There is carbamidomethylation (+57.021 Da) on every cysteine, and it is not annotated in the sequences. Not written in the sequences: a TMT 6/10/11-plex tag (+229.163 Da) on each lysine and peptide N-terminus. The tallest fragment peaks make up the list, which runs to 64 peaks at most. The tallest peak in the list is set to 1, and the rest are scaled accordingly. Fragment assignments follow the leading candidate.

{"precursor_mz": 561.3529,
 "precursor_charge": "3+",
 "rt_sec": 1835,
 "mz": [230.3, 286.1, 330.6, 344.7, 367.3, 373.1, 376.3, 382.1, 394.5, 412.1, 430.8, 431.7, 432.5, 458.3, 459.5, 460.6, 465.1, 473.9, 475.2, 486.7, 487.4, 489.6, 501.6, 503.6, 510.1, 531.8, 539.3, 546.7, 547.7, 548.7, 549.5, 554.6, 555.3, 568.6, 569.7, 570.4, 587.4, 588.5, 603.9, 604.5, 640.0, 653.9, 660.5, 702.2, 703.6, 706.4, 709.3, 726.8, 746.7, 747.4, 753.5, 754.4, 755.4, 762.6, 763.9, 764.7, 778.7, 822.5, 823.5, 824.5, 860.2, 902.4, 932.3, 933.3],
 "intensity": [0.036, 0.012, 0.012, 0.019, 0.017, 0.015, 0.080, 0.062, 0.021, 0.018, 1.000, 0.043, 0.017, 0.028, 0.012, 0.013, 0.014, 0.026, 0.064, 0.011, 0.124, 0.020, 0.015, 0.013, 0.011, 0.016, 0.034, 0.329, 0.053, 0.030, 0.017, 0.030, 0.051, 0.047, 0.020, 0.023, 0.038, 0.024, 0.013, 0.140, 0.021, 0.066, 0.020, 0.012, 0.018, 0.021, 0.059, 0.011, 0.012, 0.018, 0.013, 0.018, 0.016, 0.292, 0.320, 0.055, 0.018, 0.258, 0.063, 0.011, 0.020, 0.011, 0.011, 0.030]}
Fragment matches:
376.3,y1
475.2,y2
546.7,y3
709.3,y4
822.5,y5
587.4,b1
430.8,b4 2+
487.4,b5 2+
604.5,b7 2+
653.9,b8 2+
458.3,y2-NH3
660.5,a2
547.7,y3 isotope
823.5,y5 isotope
Suggested sequence: KTGDLYAVK
Confidence: near certain, 99%
Mods: only the fixed ones
Chemical formula: C69[13C]12H135N14[15N]3O20
Calculated monoisotopic mass: 1681.0383 Da
Error: -0.8 ppm
Share of listed intensity explained: 59%
Bonds covered: 6 of 8
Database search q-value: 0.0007
From protein: Serine/threonine-protein kinase TBK1 (Tbk1, Q9WUN2)
Location: 30-38
Order taken from the database: T2-D4

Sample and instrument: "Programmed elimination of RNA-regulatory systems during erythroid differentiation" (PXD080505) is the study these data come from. The study covers Homo sapiens and Mus musculus. Sample details: material: sorted blood reticulocytes; method: TMT multiplexed, SPS-MS3 with FAIMS; fraction: BPRP fraction 02. For digestion, trypsin was used. Fragmentation: CID. The fragment scans are low resolution (about ±0.5 m/z).